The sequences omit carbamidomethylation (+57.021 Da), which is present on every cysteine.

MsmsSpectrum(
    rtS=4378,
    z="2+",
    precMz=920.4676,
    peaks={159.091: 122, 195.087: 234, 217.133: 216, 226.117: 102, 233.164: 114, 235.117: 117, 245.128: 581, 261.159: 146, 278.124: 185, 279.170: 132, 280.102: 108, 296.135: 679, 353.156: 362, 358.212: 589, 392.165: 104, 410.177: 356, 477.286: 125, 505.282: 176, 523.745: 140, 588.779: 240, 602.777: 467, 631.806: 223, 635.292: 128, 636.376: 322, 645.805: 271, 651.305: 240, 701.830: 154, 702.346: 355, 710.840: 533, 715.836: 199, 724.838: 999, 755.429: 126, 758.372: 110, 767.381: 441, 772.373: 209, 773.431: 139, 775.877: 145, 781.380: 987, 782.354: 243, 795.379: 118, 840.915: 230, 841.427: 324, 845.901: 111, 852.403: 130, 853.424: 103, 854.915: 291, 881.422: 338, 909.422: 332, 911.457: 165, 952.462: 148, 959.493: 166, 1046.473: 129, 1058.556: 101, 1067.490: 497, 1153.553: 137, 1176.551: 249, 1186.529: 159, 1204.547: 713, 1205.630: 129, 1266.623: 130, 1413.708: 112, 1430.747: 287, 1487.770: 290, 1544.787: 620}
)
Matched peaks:
| m/z | ion |
|---|---|
| 279.17 | y2 |
| 636.38 | y5 |
| 773.43 | y6 |
| 959.49 | y8 |
| 1058.56 | y9 |
| 1205.63 | y10 |
| 1430.75 | y12 |
| 1487.77 | y13 |
| 1544.79 | y14 |
| 841.43 | y15^2+ |
| 296.14 | b3 |
| 353.16 | b4 |
| 410.18 | b5 |
| 635.29 | b7 |
| 782.35 | b8 |
| 881.42 | b9 |
| 952.46 | b10 |
| 1067.49 | b11 |
| 1204.55 | b12 |
| 602.78 | b12^2+ |
| 651.31 | b13^2+ |
| 724.84 | b14^2+ |
| 781.38 | b15^2+ |
| 854.92 | b16^2+ |
| 261.16 | y2-H2O |
| 1413.71 | y12-NH3 |
| 278.12 | b3-H2O |
| 392.17 | b5-H2O |
| 1186.53 | b12-H2O |
| 715.84 | b14-H2O^2+ |
| 772.37 | b15-H2O^2+ |
| 845.90 | b16-H2O^2+ |
| 1176.55 | a12 |
| 911.46 | prec-H2O^2+ |
| 195.09 | internal GH |
| 217.13 | internal PF-CO |
| 226.12 | internal PQ |
| 235.12 | internal HP |
| 245.13 | internal PF |
| 358.21 | internal PFL |
| 505.28 | internal PFLF |
Top hit: TGHGGPQFVADHPFLFL (confident, 99%)
Modifications: none
Formula: C88H122N22O22
Calculated monoisotopic mass: 1838.9104 Da
Error: +5.6 ppm
Cleavages seen: 14 of 16
From protein: Plasminogen activator inhibitor 2 (SERPINB2, P05120)
Residues: 381-397

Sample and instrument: Species of origin: Homo sapiens. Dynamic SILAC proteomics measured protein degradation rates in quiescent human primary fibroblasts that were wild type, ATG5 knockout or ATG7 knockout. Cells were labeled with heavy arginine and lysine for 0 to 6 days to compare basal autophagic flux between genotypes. Experimental condition: strain: HCA2-hTert; material: primary fibroblasts; genotype: ATG7 knockout; treatment: heavy SILAC labeling (13C6 Arg, 13C6 Lys); time: 2 days of labeling; medium: SILAC MEM with 15% dialyzed FBS; setting: confluent quiescent culture. Dissociation method: HCD.